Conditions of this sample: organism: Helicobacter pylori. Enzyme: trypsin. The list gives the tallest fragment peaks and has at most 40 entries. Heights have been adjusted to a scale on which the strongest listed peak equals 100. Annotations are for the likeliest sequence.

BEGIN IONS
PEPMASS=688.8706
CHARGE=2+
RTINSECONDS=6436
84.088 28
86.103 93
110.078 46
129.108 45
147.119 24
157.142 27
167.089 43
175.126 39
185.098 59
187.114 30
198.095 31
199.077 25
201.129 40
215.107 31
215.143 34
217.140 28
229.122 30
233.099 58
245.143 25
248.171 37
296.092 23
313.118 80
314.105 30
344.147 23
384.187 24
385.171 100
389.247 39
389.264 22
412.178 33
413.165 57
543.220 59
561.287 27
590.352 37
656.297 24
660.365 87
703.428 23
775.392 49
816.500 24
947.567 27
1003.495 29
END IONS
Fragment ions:
590.352 y6
703.428 y7 +I
816.500 y8 +I
947.567 y9 +M
198.095 b2-H2O
199.077 b2-NH3
313.118 b3-H2O
314.105 b3-NH3
412.178 b4-H2O
413.165 b4-NH3
543.220 b5-H2O
656.297 b6-H2O
Putative peptide: QSDVMIIAGTLTK
Estimated probability: 90%
Not ruled out: -
Mods: none
Matched intensity: 28%
Cleavages seen: 4 of 12
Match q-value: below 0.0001
From protein: NADH-quinone oxidoreductase subunit B (nuoB, O25851)
Position in protein: 60-72
Taxon: Helicobacter pylori